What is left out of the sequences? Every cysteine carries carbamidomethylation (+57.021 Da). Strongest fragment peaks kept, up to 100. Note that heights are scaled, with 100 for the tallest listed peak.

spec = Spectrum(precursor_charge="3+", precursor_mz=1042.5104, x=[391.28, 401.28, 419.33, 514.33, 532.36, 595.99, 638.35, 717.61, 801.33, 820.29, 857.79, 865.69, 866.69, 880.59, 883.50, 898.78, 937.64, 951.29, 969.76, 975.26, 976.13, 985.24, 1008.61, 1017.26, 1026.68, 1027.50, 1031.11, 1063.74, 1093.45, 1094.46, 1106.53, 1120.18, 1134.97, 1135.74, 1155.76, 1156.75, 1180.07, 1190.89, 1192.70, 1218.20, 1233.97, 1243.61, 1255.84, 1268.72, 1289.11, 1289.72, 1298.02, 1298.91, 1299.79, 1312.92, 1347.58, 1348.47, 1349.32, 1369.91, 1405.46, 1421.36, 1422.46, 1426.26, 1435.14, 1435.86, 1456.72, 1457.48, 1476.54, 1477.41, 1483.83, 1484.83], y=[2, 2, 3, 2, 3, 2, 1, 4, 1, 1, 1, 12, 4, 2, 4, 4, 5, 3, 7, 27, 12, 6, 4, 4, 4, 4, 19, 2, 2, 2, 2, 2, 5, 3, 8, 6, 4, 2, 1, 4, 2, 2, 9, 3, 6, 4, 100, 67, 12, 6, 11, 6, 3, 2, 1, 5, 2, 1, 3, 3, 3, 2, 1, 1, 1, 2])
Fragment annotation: y17^2 969.76 | y23^2 1298.02 | y23^3 865.69 | y24^2 +V 1347.58 | b5 532.36
Putative IDs:
- ITAFVPNDGCLNFIEEN[Deamidated]DEVLVAGFGRK	25%
- ITAFVPNDGCLN[Deamidated]FIEENDEVLVAGFGRK	10%
Positional isomers that this scan does not fully resolve.
Observed mass: 3124.509 Da

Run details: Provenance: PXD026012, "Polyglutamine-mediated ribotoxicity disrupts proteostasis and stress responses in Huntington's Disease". Species in the dataset: Homo sapiens and Mus musculus. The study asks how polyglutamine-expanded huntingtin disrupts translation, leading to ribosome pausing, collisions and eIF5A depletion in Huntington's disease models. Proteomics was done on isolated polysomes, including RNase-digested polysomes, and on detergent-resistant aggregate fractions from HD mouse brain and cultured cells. Sample conditions: method: CID, ion trap MS/MS peak list (MaxQuant). The digesting enzyme was trypsin. Low-resolution MS/MS; allow 0.5 m/z on fragment masses.